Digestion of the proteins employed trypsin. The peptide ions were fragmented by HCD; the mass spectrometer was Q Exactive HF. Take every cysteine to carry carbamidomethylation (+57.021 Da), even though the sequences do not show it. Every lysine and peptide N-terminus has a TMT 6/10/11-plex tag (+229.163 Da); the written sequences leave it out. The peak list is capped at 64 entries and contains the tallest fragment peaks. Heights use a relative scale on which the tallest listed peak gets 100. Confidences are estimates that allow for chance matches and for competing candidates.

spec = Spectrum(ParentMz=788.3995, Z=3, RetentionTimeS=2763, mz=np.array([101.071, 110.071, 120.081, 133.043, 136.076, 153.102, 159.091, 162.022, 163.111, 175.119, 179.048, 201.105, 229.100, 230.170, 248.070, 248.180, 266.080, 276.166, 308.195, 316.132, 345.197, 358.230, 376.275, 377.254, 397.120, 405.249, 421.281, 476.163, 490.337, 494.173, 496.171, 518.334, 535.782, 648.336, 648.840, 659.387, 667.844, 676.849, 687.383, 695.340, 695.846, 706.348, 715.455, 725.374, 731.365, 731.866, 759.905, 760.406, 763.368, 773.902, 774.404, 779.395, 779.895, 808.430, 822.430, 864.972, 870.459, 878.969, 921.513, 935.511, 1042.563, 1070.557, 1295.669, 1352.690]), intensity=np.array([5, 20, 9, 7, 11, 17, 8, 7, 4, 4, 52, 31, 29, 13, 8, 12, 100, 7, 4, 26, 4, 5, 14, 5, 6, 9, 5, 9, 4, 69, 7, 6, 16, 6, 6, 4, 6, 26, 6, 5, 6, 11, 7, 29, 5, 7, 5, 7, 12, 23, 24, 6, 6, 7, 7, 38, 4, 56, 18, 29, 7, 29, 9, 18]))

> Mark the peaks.
imm Q = 101.071; imm H = 110.071; imm C(cam) = 133.043; y1 = 179.048; internal PM-CO = 201.105; internal PM = 229.100; whole tag = 230.170; y2-H2O = 248.070; y2 = 266.080; internal PPL = 308.195; internal PMS = 316.132; b1 = 345.197; y3 = 397.120; internal PPLP = 405.249; internal PPLL = 421.281; y4-H2O = 476.163; y4 = 494.173; internal PPPLL = 518.334; b8++ = 535.782; b10++ = 648.336; b10++ M+1 = 648.840; b11-H2O++ = 667.844; b11++ = 676.849; b4 = 706.348; b12++ = 725.374; b5 = 763.368; b13++ = 773.902; b13++ M+1 = 774.404; b14++ = 822.430; b15-NH3++ = 870.459; b15++ = 878.969; b16++ = 935.511; a8 = 1042.563; b8 = 1070.557; b10 = 1295.669; b11 = 1352.690

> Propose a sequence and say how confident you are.
DHSHGPPLPQGPPPLLPMSC (99%)

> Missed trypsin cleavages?
Missed cleavages: none.

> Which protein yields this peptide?
Histidine-rich glycoprotein (HRG, P04196), residues 305 to 324.

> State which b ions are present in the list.
b1, b4, b5, b8, b10, b11, b12, b13, b14, b15 and b16.